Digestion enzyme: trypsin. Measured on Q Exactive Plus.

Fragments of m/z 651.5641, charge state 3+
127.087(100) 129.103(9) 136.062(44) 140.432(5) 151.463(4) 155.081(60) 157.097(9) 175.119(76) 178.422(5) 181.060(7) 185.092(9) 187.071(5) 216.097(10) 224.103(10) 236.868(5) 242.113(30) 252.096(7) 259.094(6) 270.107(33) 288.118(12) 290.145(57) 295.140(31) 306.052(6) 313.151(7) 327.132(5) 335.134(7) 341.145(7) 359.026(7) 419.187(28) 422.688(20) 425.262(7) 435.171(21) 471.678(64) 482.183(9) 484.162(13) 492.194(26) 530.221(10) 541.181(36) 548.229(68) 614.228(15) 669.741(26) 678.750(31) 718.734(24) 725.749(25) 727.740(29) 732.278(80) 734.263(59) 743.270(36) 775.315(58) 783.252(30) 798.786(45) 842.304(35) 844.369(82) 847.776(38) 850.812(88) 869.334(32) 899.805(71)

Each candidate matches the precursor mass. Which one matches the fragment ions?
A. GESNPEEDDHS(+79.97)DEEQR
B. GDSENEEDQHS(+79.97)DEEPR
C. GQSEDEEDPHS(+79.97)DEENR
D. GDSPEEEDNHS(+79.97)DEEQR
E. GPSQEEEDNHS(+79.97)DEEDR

GPSQEEEDNHS(+79.97)DEEDR, choice E. The number of matched b and y ions is 3 for A, 2 for B, 1 for C, 4 for D and 10 for E.

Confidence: very high, 99%
Explained peaks:
  127.09 a2
  850.81 y14-H3PO4^2+
  732.28 y6-H3PO4
  175.12 y1
  899.81 y14^2+
  548.23 y4
  155.08 b2
  290.15 y2
  847.78 y13-NH3^2+
  541.18 y8^2+
  743.27 y12-H3PO4^2+
  869.33 y7-H3PO4
  678.75 y11-H3PO4^2+
  295.14 int(PSQ-H2O)
  783.25 y12-H2O^2+
  242.11 b3
  727.74 y11^2+
  419.19 y3
  492.19 y8-H3PO4^2+
  718.73 y11-H2O^2+
  435.17 y7-H3PO4^2+
  614.23 y10-H3PO4^2+
  484.16 y7^2+
  216.10 int(SQ)
  224.10 b3-H2O
  530.22 y4-H2O
  157.10 int(PS-CO)
  185.09 int(PS)
  482.18 b5-NH3
  313.15 int(PSQ)
  259.09 int(EE)